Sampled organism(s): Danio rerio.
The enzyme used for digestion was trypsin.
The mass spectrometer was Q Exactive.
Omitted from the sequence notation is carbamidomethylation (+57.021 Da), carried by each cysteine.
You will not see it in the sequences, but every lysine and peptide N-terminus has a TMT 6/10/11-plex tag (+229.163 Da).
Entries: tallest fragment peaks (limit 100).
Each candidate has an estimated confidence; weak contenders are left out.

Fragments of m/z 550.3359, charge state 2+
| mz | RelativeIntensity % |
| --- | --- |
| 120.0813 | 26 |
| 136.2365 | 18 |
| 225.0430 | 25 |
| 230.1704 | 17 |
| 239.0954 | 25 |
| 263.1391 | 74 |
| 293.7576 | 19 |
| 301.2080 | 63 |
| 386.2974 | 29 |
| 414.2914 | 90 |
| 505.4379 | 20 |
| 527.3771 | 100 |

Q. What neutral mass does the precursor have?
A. In daltons, 1098.657, from (m/z − 1.00728) × 2.

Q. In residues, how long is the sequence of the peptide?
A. It has 8 residues.

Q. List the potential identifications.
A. ALIPNVPF
ID confidence: fairly high

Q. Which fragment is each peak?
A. 263.14 [y2 +PF] | 301.21 [b1 +A] | 414.29 [b2 +L] | 527.38 [b3 +I] | 386.30 [a2] | 120.08 [immonium F] | 230.17 [whole tag]

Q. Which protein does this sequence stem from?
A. Pyruvate carboxylase (pcxb, F1QYZ6), residues 634 to 641.

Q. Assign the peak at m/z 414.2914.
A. The identity of the m/z 414.2914 peak is b2: the first 2 residues (AL), charge 1+.

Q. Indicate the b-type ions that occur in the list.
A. b1, b2 and b3.

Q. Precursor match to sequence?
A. The m/z should be 550.3393 in theory, so the error is -6.2 ppm.